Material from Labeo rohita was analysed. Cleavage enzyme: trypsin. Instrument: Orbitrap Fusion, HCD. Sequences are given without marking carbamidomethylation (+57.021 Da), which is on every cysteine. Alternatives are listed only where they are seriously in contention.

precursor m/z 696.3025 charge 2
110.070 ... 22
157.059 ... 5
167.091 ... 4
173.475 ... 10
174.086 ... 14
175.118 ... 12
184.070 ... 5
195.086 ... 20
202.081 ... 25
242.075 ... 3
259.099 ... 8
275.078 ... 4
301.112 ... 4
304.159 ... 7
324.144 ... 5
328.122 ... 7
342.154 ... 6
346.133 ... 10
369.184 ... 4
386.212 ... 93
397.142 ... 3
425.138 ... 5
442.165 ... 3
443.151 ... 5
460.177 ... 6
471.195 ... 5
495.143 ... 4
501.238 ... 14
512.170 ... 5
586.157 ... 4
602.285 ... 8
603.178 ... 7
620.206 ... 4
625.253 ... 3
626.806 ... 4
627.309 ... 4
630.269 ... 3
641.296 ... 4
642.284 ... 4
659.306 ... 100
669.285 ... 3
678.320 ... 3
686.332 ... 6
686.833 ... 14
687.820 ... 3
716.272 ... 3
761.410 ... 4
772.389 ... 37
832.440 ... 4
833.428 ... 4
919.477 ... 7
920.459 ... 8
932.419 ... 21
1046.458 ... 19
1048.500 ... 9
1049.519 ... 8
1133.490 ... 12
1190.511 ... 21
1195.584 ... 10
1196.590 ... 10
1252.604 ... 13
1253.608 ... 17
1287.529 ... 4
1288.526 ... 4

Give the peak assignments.
y1 +R at 175.118, y3 +PN at 386.212, y4 +D at 501.238, y5 +T at 602.285, y6 +G at 659.306, y7 +I at 772.389, y8 +C at 932.419, y9 +N at 1046.458, y10 +S at 1133.490, y11 +G at 1190.511, b2 +NS at 202.081, b3 +G at 259.099, b4 +S at 346.133, b5 +N at 460.177, b6 +C at 620.206, y3-NH3 at 369.184, y6-H2O at 641.296, y6-NH3 at 642.284, y12-H2O^2 at 630.269, b2-H2O at 184.070, b3-NH3 at 242.075, b4-H2O at 328.122, b5-H2O at 442.165, b5-NH3 at 443.151, b6-NH3 at 603.178, a2 at 174.086, int. NC at 275.078

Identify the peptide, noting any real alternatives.
NSGSNCIGTDPNR
Certainty: high, 99%
Further peaks fit a co-eluting peptide: HGFESASIKEER/2 at m/z 695.34, with b2 at 195.086, y2 at 304.159, b3 at 342.154, b4 at 471.195, y6 at 761.410, y8 at 919.477, y10 at 1195.584, y11 at 1252.604